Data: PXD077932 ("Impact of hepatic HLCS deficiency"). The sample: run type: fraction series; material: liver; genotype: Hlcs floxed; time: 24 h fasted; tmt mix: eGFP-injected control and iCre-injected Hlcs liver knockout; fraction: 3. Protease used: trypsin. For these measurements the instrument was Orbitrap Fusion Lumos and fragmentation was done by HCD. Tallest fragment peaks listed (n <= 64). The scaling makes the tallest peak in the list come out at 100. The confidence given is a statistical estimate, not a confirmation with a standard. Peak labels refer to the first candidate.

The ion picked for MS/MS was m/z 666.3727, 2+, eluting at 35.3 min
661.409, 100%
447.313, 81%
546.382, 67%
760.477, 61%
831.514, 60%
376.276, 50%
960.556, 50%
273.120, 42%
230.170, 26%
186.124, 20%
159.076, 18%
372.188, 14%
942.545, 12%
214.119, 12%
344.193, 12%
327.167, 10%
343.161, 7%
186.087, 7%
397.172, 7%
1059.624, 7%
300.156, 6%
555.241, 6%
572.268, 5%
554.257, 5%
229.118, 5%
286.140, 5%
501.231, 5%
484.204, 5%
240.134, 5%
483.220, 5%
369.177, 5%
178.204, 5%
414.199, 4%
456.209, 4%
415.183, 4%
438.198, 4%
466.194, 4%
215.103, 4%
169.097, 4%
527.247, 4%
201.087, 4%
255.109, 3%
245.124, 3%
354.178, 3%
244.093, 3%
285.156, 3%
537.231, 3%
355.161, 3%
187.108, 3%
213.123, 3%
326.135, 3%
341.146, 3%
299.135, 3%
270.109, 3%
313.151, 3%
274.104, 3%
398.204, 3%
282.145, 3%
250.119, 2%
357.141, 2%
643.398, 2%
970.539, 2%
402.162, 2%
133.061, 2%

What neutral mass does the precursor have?
That works out to 1330.731 Da: (m/z − 1.00728) × 2.

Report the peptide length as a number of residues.
Residue count: 11.

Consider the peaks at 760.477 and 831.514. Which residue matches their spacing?
Gap 71.037: alanine (A), residue mass 71.037.

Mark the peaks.
376.276 -> y(1), 447.313 -> y(2), 546.382 -> y(3), 661.409 -> y(4), 760.477 -> y(5), 831.514 -> y(6), 960.556 -> y(7), 1059.624 -> y(8), 159.076 -> b(2), 273.120 -> b(3), 372.188 -> b(4), 501.231 -> b(5), 572.268 -> b(6), 643.398 -> y(4)-H2O, 942.545 -> y(7)-H2O, 255.109 -> b(3)-H2O, 354.178 -> b(4)-H2O, 355.161 -> b(4)-NH3, 483.220 -> b(5)-H2O, 484.204 -> b(5)-NH3, 554.257 -> b(6)-H2O, 555.241 -> b(6)-NH3, 245.124 -> a(3), 344.193 -> a(4), 186.087 -> int(AN), 186.124 -> int(NV-CO), 187.108 -> int(VD-CO), 201.087 -> int(EA), 214.119 -> int(NV), 215.103 -> int(VD), 229.118 -> int(VE), 282.145 -> int(VEA-H2O), 285.156 -> int(ANV), 286.140 -> int(AVD), 300.156 -> int(VEA), 343.161 -> int(NVE), 414.199 -> int(ANVE), 415.183 -> int(EAVD), 230.170 -> intact tag

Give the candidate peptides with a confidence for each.
1. SANVEAVDVAK(tmt) [99%]

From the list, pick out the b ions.
b2, b3, b4, b5 and b6.

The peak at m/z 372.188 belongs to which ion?
m/z 372.188 is assigned as b(4), that is, the first 4 residues (SANV), charge 1+.

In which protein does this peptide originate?
Glycine dehydrogenase (decarboxylating), mitochondrial (Gldc, Q91W43), residues 878 to 888.

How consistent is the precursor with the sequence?
The mass error is +1.0 ppm, as the calculated m/z is 666.3720.